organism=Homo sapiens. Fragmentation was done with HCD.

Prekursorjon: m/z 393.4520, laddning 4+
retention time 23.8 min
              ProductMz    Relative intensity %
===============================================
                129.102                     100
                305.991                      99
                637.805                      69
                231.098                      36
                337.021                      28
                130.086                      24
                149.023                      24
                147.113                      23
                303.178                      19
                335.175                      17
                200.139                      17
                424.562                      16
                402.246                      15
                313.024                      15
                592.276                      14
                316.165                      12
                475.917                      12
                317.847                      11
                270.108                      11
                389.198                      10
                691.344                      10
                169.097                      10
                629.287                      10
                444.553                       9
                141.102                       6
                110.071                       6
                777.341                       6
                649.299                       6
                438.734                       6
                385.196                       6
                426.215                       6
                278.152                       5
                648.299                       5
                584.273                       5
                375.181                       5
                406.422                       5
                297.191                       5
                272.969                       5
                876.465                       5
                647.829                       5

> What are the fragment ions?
{"129.102": "y1-H2O", "130.086": "y1-NH3", "141.102": "a2", "147.113": "y1", "169.097": "b2", "270.108": "int PGD", "278.152": "y2", "297.191": "b3", "335.175": "y3", "389.198": "precursor-NH3++++", "438.734": "y8++", "592.276": "y5", "629.287": "y12-NH3++", "637.805": "y12++", "691.344": "y6", "876.465": "y8"}

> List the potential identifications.
PAKPGDEGKVEQGMK
Estimated confidence: confident
Alternative assignments: none

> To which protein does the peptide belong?
Pleckstrin homology domain-containing family G member 5 (PLEKHG5, O94827), residues 148 to 162.